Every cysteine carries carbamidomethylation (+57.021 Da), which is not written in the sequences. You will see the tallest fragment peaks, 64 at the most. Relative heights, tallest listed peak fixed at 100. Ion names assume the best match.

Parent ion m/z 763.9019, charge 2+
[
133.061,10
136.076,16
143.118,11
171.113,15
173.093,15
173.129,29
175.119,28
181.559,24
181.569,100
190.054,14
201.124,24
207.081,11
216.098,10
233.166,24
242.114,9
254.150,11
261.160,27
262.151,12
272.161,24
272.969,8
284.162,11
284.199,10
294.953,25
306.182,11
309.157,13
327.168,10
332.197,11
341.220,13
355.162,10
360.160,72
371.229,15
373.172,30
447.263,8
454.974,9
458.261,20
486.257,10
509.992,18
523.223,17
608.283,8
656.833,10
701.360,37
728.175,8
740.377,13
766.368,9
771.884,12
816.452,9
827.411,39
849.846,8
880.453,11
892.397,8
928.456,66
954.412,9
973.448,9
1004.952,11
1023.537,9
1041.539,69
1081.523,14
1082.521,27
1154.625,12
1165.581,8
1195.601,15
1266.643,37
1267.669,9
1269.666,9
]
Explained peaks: 143.118 a2, 171.113 b2, 175.119 y1, 262.151 y2, 355.162 b4-H2O, 373.172 b4, 458.261 a5, 486.257 b5, 740.377 y6, 827.411 y7, 928.456 y8, 1023.537 y9-H2O, 1041.539 y9, 1154.625 y10
Proposed peptides: {"LGSDILTSFTMVSR": "99%"}
Elemental formula: C66H111N17O22S
Monoisotopic mass: 1525.7810 Da
Precursor error: +5.4 ppm
Intensity explained: 28%
Source protein: Glucosidase 2 subunit beta (GTB1, Q04924)
Location: 244-257

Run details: The biological source of the sample is Saccharomyces cerevisiae. The peptides result from digestion with trypsin. Acquisition details: instrument Orbitrap Eclipse, fragmentation HCD.